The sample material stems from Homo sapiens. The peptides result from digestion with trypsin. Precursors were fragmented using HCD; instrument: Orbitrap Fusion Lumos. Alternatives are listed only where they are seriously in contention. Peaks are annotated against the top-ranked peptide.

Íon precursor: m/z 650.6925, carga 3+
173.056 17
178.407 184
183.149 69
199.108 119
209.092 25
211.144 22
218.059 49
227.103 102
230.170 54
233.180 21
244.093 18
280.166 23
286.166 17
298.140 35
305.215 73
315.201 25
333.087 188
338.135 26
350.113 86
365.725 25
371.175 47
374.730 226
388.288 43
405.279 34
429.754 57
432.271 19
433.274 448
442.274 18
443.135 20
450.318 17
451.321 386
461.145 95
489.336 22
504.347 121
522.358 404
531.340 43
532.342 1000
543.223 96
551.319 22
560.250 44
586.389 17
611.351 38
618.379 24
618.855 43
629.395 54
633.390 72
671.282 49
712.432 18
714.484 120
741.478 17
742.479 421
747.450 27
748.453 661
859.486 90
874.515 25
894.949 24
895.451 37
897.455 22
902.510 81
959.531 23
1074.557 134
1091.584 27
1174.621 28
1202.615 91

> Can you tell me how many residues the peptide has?
The peptide is 12 residues long.

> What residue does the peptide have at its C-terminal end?
Lysine, written K.

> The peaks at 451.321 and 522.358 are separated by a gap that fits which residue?
That is a gap of 71.037, so it matches alanine (A) (residue mass 71.037).

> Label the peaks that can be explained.
451.321 = y1, 522.358 = y2, 748.453 = y4, 374.730 = y4++, 433.274 = b1, 532.342 = b2, 629.395 = b3, 742.479 = b4, 902.510 = b5, 959.531 = b6, 1074.557 = b7, 1202.615 = b8, 633.390 = y3-H2O, 365.725 = y4-H2O++, 859.486 = y5-NH3, 429.754 = y5-H2O++, 405.279 = a1, 504.347 = a2, 714.484 = a4, 874.515 = a5, 1174.621 = a8, 173.056 = internal GD, 183.149 = internal PI-CO, 199.108 = internal PE-CO, 209.092 = internal PE-H2O, 211.144 = internal PI, 218.059 = internal C(+57.02)G, 227.103 = internal PE, 244.093 = internal DQ, 298.140 = internal PEA, 333.087 = internal C(+57.02)GD, 371.175 = internal PIC(+57.02), 461.145 = internal C(+57.02)GDQ, 543.223 = internal PIC(+57.02)GD, 671.282 = internal PIC(+57.02)GDQ, 305.215 = tag ion

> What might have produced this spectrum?
#1 (+304.21)-QVPIC(+57.02)GDQPEAK(+304.21) [confident, 99%]

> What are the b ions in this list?
b1, b2, b3, b4, b5, b6, b7 and b8.